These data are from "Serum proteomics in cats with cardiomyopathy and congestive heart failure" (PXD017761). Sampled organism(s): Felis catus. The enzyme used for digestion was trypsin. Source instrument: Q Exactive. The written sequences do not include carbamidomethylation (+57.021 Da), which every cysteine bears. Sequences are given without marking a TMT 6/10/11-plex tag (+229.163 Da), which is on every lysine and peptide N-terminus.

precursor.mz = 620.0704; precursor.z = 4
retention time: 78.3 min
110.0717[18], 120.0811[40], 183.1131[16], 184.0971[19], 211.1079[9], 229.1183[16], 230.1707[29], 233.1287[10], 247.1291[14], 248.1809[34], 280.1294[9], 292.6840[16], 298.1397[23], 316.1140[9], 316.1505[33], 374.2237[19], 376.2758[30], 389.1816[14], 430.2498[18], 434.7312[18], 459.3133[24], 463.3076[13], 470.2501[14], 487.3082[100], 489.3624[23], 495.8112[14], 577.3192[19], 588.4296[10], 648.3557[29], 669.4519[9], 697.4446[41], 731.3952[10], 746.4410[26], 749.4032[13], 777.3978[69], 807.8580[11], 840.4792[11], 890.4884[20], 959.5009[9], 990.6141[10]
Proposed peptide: QLMEHAVEGDCDFQVLK
P(correct): 90%
Mods: only the fixed ones; Molecular formula: C102[13C]8H175N25[15N]2O33S2; Precursor error: +1.2 ppm; Explained intensity: 23%; Bond coverage: 7 of 16; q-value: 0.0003; Protein match: Alpha-2-HS-glycoprotein (AHSG, A0ABI7YYG7); Organism: Felis catus
Fragment ions: Imm-H = 110.0717 | Imm-F = 120.0811 | cleaved tag = 230.1707 | y1 = 376.2758 | b5^2 = 434.7312 | b6^2 = 470.2501 | y2 = 489.3624 | y3 = 588.4296 | b4 = 731.3952 | b12^2 = 807.8580